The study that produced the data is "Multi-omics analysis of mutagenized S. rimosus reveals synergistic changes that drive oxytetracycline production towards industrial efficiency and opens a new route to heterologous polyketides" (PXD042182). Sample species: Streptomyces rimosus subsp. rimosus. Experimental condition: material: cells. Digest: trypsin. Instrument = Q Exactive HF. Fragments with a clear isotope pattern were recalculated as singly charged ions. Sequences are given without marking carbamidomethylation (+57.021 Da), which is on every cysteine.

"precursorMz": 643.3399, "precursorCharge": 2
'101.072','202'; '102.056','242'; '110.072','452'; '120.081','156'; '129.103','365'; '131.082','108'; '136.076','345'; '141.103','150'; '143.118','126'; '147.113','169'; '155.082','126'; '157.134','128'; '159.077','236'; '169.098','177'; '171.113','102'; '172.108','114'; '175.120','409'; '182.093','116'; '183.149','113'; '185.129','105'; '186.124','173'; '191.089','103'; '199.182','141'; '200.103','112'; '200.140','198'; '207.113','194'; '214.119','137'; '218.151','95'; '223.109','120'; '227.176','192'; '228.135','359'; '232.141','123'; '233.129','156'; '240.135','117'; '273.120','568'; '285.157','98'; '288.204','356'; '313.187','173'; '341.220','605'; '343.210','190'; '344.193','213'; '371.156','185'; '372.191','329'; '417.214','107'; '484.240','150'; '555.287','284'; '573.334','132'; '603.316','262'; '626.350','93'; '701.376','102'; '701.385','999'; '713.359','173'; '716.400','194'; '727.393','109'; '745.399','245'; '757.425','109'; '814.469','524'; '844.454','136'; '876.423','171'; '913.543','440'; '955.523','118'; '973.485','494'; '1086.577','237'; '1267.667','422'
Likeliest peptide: QALEQLELEGR
Match confidence: 99%
Formula: C54H92N16O20 | Mass error: -1.7 ppm | Share of listed intensity explained: 16% | Bonds covered: 7 of 10 | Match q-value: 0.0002 | From protein: HTH-type transcriptional repressor YvoA (yvoA3, A0ABY3ZBZ7) | Residues: 54-64 | Taxon: Streptomyces rimosus | Measured neutral mass: 1284.665 Da | Order not shown by the fragments: Q1-A2, E7-E9
Matched peaks: [(101.072, "a1"), (102.056, "immonium E"), (172.108, "a2"), (175.120, "y1"), (182.093, "b2-H2O"), (200.103, "b2"), (232.141, "y2"), (313.187, "b3"), (603.316, "y5"), (716.400, "y6"), (844.454, "y7"), (1086.577, "y9")]